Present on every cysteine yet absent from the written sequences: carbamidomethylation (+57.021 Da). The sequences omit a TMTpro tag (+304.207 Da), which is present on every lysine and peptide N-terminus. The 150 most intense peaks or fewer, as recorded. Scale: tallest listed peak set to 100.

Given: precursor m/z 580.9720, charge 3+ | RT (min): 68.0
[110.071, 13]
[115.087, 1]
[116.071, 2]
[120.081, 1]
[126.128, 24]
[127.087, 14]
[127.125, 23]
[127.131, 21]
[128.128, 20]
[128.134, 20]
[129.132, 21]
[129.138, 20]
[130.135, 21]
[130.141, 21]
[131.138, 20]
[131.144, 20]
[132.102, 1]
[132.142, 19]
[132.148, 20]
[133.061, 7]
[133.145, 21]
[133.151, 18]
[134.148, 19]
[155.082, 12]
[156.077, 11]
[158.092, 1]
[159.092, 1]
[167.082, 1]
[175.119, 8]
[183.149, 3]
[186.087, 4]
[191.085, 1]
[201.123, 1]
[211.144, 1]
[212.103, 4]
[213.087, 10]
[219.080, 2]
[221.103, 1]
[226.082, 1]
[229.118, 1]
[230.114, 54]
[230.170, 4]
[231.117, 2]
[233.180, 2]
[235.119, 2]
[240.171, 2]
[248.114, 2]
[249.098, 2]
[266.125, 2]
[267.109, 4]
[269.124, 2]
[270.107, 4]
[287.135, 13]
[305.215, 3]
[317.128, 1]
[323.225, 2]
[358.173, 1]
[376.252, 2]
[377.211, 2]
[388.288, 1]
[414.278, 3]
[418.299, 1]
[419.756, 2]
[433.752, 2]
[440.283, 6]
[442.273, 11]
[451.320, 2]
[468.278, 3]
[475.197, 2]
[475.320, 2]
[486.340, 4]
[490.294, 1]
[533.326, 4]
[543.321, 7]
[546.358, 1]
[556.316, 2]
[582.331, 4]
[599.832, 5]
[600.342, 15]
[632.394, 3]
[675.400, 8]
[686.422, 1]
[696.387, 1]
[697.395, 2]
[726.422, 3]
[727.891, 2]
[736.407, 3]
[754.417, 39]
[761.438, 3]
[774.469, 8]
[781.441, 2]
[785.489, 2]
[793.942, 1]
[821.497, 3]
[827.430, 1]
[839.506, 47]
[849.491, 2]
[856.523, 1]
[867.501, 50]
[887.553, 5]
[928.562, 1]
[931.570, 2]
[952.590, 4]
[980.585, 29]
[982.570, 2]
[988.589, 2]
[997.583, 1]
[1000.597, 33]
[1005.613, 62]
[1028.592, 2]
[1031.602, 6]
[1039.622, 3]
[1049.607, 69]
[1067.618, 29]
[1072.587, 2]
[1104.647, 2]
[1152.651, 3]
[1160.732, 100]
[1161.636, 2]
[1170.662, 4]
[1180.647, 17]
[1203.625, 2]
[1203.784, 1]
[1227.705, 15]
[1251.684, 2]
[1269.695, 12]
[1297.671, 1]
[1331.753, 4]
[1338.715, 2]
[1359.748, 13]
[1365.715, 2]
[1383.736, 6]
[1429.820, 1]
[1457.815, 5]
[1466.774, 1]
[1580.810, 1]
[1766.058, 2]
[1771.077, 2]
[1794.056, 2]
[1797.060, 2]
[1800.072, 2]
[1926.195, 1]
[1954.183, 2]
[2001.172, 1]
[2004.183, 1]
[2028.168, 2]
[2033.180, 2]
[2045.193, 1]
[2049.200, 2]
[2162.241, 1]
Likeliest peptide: HTGPGILSMANAGPN
Confidence: near certain
Next best: none found
Modified residues: only the fixed ones
Matched intensity: 65%
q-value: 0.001
Order not fixed by the main ion series: P14-N15
Fragment annotation:
  230.114 y2
  287.135 y3
  358.173 y4
  442.273 b1
  543.321 b2
  600.342 b3
  697.395 b4
  754.417 b5
  867.501 b6
  980.585 b7
  1067.618 b8
  599.832 b9(2+)
  1269.695 b10
  1383.736 b11
  727.891 b12(2+)
  212.103 y2-H2O
  213.087 y2-NH3
  269.124 y3-H2O
  270.107 y3-NH3
  736.407 b5-H2O
  849.491 b6-H2O
  1049.607 b8-H2O
  1180.647 b9-H2O
  1251.684 b10-H2O
  1365.715 b11-H2O
  414.278 a1
  726.422 a5
  839.506 a6
  952.590 a7
  1039.622 a8
  127.087 int. GP-CO
  155.082 int. GP
  158.092 int. AN-CO
  186.087 int. AN
  191.085 int. SM-CO
  201.123 int. LS
  219.080 int. SM
  317.128 int. MAN
  110.071 imm(H)
  305.215 cleaved tag
  126.128 tag reporter
  127.125 tag reporter
  127.131 tag reporter
  128.128 tag reporter
  128.134 tag reporter
  129.132 tag reporter
  129.138 tag reporter
  130.135 tag reporter
  130.141 tag reporter
  131.138 tag reporter
  131.144 tag reporter
  132.142 tag reporter
  132.148 tag reporter
  133.145 tag reporter
  133.151 tag reporter
  134.148 tag reporter
  231.117 y2+i

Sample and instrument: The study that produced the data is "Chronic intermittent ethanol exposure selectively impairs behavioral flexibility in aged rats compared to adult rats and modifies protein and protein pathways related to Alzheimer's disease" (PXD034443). Sample source (organism): Rattus norvegicus. Sample details: material: hippocampus; time: young adult (8 weeks old at start); tmt mix: ethanol gavage and water gavage rats; fraction: 5. The enzyme used for digestion was trypsin. MS instrument: Q Exactive HF.